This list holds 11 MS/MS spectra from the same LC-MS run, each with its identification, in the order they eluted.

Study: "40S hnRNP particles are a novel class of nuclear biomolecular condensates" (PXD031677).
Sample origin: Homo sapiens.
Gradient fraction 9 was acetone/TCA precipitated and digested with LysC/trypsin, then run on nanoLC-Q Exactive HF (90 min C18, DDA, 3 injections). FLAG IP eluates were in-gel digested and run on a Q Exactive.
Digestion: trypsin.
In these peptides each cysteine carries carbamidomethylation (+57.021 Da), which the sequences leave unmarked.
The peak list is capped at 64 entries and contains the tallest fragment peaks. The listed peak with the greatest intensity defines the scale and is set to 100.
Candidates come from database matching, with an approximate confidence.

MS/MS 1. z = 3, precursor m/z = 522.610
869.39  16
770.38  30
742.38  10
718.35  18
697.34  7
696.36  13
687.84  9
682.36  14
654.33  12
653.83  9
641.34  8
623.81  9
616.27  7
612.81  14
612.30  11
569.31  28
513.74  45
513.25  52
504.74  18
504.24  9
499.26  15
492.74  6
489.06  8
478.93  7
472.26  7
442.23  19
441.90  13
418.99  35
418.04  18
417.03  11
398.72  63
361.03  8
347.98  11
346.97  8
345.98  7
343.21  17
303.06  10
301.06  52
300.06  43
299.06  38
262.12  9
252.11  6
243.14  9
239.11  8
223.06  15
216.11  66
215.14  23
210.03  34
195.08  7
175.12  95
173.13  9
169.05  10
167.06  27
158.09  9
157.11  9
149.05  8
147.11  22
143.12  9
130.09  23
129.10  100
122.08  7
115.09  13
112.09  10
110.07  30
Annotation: y1 (175.12); y3 (343.21); y5 (569.31); y7²⁺ (398.72); y11³⁺ (441.90); b2 (243.14); b5 (641.34); b6 (770.38); b8²⁺ (499.26); b10²⁺ (612.30); b12²⁺ (696.36); y1-H2O (157.11); y1-NH3 (158.09); y11-NH3²⁺ (653.83); y12-NH3²⁺ (718.35); b12-NH3²⁺ (687.84); a2 (215.14); imm R-NH3 (112.09); y11³⁺ 13C (442.23); y11-NH3²⁺ 13C (654.33)
Sequences that fit:
  LENRQEARPEPAR, probability 0.99
Modifications: none
Elemental formula: C64H108N24O22
Calculated mass: 1564.8070 Da
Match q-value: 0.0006

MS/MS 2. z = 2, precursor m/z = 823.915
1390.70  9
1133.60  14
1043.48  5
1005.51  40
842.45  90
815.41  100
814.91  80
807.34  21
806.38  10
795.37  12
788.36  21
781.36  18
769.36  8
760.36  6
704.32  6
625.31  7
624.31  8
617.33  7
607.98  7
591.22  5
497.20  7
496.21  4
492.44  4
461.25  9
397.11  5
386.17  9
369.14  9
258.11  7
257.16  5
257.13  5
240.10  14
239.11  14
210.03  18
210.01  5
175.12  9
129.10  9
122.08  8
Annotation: y1 (175.12); y4 (461.25); y6 (617.33); y8 (842.45); y9 (1005.51); y10 (1133.60); y12 (1390.70); b2 (257.13); b3 (386.17); b2-NH3 (240.10); b3-NH3 (369.14); b4-H2O (496.21); b4-NH3 (497.20); b5-H2O (624.31); b6-NH3 (788.36); precursor-H2O²⁺ (814.91); precursor-NH3²⁺ (815.41); internal QK (257.16); internal QE (258.11)
Sequences that fit:
  QQEQKYPQGVASQR, probability 0.99
Modifications: none
Elemental formula: C69H111N23O24
Calculated mass: 1645.8172 Da
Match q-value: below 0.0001

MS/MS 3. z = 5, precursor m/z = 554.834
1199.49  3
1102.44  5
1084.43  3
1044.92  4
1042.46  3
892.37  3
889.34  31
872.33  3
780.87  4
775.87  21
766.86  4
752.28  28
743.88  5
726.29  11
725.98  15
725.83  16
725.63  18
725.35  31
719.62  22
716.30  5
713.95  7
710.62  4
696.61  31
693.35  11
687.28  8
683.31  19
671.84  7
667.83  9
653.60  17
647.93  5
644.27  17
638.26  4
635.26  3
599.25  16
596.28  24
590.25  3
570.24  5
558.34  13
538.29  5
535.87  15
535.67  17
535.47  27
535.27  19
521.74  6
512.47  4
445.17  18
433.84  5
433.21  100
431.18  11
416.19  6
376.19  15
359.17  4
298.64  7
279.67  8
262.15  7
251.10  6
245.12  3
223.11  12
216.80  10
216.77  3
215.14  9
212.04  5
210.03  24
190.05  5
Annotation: y2 (262.15); y3 (376.19); y4 (433.21); y5 (596.28); y5²⁺ (298.64); y6 (683.31); b6 (752.28); b7 (889.34); b7²⁺ (445.17); b15³⁺ (570.24); b16³⁺ (599.25); b17³⁺ (653.60); b18³⁺ (696.61); b19³⁺ (725.63); y2-NH3 (245.12); y4-NH3 (416.19); y20-NH3²⁺ (1102.44); a3 (359.17); internal YS-CO (223.11); internal YS (251.10)
Sequences that fit:
  DRDYSDHPSGGSYRDSYESYGNSR, probability 0.90
Modifications: none
Elemental formula: C114H160N36O46
Calculated mass: 2769.1287 Da
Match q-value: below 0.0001

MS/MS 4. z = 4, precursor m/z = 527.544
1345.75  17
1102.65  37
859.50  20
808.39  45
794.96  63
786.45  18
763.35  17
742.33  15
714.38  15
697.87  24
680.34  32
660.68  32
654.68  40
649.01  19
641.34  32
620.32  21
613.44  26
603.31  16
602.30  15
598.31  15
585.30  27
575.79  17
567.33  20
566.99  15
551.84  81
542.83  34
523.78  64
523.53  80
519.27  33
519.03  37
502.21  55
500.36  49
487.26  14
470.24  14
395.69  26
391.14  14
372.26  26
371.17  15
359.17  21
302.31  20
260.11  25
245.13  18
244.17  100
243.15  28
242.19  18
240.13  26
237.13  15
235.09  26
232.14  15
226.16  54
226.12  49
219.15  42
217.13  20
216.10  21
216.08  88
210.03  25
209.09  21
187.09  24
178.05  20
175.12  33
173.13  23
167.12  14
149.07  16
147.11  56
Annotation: y1 (147.11); y2 (244.17); y3 (372.26); y4 (500.36); y5 (613.44); y10 (1102.65); y10²⁺ (551.84); y14²⁺ (794.96); b6 (763.35); y2-H2O (226.16); y10-H2O²⁺ (542.83); y14-NH3²⁺ (786.45); b3-H2O²⁺ (187.09); b4-NH3 (502.21); internal PFN (359.17); internal PFNK (487.26); internal PSGTFI (603.31)
Sequences that fit:
  KMMQPFNKPSGTFIKKPK, probability 0.90
Modifications: none
Elemental formula: C97H159N25O23S2
Calculated mass: 2106.1482 Da
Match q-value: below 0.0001

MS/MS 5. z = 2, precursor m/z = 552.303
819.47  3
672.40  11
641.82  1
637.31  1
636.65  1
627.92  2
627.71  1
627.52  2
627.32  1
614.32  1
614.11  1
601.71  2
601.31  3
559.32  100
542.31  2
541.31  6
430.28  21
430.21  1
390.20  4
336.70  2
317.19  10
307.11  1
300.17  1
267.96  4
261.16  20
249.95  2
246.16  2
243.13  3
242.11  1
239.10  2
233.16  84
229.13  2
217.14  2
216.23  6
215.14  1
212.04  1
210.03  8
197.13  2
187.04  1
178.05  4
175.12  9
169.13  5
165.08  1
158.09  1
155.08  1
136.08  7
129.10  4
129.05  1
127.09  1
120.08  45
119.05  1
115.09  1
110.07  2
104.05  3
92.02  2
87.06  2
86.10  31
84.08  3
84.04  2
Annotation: y1 (175.12); y2 (246.16); y3 (317.19); y4 (430.28); y5 (559.32); y1-NH3 (158.09); y2-NH3 (229.13); y3-NH3 (300.17); y5-H2O (541.31); internal EL-CO (215.14); internal EL (243.13); imm E-H2O (84.04); imm K-NH3 (84.08); imm L/I (86.10); imm M (104.05)
Sequences that fit:
  KMREELAAR, probability 0.99
Modifications: none
Elemental formula: C45H82N16O14S
Calculated mass: 1102.5917 Da
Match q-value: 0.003

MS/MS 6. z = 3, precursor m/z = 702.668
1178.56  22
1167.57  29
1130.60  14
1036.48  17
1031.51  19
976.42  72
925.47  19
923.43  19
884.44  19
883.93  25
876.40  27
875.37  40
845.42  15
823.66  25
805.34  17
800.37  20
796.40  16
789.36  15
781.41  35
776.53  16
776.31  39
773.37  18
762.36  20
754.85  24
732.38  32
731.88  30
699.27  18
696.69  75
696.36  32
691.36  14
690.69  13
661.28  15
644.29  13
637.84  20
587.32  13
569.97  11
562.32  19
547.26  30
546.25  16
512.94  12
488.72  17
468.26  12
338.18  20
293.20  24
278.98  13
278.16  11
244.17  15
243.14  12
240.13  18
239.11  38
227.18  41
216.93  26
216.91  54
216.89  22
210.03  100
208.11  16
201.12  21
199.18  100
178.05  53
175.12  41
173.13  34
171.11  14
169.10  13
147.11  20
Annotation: y1 (147.11); y2 (278.16); y4 (546.25); y5 (661.28); y6 (776.31); y7 (875.37); y8 (976.42); y8²⁺ (488.72); b2 (227.18); b9 (1031.51); b10 (1130.60); a2 (199.18)
Sequences that fit:
  IIEKDVM[Oxidation]EGVTVDDHMMK, probability 0.99
Modifications: oxidation on M7
Elemental formula: C88H148N22O31S3
Calculated mass: 2104.9843 Da
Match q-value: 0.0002

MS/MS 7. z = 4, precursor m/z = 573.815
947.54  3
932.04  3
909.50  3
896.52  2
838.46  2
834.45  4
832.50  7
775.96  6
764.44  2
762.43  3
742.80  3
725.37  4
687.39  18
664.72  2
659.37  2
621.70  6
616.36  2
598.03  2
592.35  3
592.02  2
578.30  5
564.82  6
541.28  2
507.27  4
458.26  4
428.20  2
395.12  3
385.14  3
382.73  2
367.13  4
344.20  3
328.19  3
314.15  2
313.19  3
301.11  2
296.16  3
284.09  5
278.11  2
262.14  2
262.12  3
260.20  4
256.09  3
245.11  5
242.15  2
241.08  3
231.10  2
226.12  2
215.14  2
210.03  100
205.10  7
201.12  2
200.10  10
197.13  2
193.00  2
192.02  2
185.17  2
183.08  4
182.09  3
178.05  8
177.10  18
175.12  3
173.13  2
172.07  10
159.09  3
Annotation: y2 (260.20); y7 (762.43); y8 (909.50); y13²⁺ (775.96); y14²⁺ (832.50); y15²⁺ (896.52); y15³⁺ (598.03); y16²⁺ (932.04); y16³⁺ (621.70); y17³⁺ (664.72); b2 (172.07); b3 (301.11); y4-NH3²⁺ (215.14); b3-NH3 (284.09)
Sequences that fit:
  GNEEAQIFRPLKFNTTSVIK, probability 0.90
Modifications: none
Elemental formula: C103H166N28O31
Calculated mass: 2291.2274 Da
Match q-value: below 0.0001

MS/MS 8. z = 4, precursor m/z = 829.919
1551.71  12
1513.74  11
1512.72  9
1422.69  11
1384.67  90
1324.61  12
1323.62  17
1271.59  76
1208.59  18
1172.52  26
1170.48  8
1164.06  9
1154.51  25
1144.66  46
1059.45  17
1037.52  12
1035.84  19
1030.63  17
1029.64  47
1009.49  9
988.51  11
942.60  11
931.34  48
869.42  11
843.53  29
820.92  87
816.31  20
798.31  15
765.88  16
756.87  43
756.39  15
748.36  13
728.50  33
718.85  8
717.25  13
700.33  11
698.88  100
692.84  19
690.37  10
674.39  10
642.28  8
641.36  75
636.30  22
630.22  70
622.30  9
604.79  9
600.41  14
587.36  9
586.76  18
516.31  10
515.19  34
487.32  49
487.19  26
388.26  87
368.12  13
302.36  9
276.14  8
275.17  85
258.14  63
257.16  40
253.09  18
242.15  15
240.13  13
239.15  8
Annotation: y5 (516.31); y7 (674.39); y10 (1037.52); y12 (1208.59); y12²⁺ (604.79); y13 (1323.62); y14 (1422.69); y15 (1551.71); y17²⁺ (869.42); y22²⁺ (1164.06); b19-H2O²⁺ (988.51); b30-H2O²⁺ (1512.72)
Sequences that fit:
  LVSQTGPVHAPIFTMSVEVDGNSFEASGPSKK, probability 0.90
Modifications: none
Elemental formula: C146H230N38O48S
Calculated mass: 3315.6445 Da
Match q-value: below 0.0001

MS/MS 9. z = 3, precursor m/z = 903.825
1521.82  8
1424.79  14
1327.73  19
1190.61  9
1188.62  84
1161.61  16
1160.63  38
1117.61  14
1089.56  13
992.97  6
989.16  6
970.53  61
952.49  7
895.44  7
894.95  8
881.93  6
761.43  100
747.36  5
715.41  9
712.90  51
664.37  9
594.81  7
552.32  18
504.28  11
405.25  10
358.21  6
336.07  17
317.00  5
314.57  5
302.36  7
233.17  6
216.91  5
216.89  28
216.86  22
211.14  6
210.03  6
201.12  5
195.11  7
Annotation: y7 (715.41); y7²⁺ (358.21); y10 (970.53); y11 (1117.61); y13 (1327.73); y13²⁺ (664.37); y14 (1424.79); y14²⁺ (712.90); y15 (1521.82); y15²⁺ (761.43); b8 (952.49); b9 (1089.56); b10 (1188.62); b10²⁺ (594.81); a10 (1160.63); internal PP (195.11); internal LS (201.12); internal PL (211.14); internal PPPL (405.25); internal PPPLF (552.32)
Sequences that fit:
  [Acetyl]-MEVPPRLSHVPPPLFPSAPATLASR, probability 0.90
Modifications: acetylation on the N-terminus
Elemental formula: C124H197N33O33S
Calculated mass: 2708.4472 Da
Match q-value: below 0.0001

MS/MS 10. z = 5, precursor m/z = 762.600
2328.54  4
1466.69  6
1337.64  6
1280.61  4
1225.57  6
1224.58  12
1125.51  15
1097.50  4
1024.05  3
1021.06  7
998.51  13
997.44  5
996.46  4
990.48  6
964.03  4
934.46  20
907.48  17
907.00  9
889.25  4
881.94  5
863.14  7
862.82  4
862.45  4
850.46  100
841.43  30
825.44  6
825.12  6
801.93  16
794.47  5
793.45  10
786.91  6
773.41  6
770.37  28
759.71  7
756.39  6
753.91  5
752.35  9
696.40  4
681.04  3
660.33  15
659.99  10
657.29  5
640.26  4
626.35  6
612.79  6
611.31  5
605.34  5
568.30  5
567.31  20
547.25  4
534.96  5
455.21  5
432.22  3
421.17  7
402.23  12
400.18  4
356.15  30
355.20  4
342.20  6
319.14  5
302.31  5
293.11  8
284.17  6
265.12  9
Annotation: y2 (284.17); y5 (611.31); y9 (907.48); y16²⁺ (801.93); y16³⁺ (534.96); y17²⁺ (850.46); y17³⁺ (567.31); y18²⁺ (907.00); y20²⁺ (1021.06); y20³⁺ (681.04); b7 (657.29); b8 (770.37); b10 (996.46); b11 (1125.51); b12 (1224.58); b13 (1337.64); b7-NH3 (640.26); b8-H2O (752.35); b14-H2O (1466.69); a11 (1097.50); internal FGN (319.14); internal EVL (342.20); internal PEE (356.15); internal GNLD (400.18); internal PEEV (455.21); internal PEEVL (568.30)
Sequences that fit:
  QEGLDGGLPEEVLFGNLDLLPPPGKSTKPGAAPTEHK, probability 0.90
Modifications: none
Elemental formula: C170H270N44O55
Calculated mass: 3807.9683 Da
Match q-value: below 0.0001

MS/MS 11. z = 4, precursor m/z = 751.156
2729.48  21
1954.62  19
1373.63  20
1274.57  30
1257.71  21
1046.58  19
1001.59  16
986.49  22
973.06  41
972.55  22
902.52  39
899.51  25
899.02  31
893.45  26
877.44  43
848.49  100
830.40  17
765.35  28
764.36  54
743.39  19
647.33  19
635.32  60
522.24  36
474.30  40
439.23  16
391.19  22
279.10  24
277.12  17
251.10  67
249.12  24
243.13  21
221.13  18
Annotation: y4 (474.30); y8 (902.52); y9 (1001.59); y15²⁺ (848.49); y16²⁺ (899.02); y17²⁺ (972.55); b7 (647.33); b9-H2O (893.45); internal PNNI (439.23); y17²⁺ 13C (973.06)
Sequences that fit:
  STKTGTAYTFFTPNNIKQVSDLISVLR, probability 0.90
Modifications: none
Elemental formula: C135H217N35O42
Calculated mass: 3000.5920 Da
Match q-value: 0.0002
Probably mixed in: DYFEQYGKIEVIEIMTDR, charge 3, m/z 750.36; its peaks: b2 (279.10); y3 (391.19); y4 (522.24); y5 (635.32); y6 (764.36); y7 (877.44)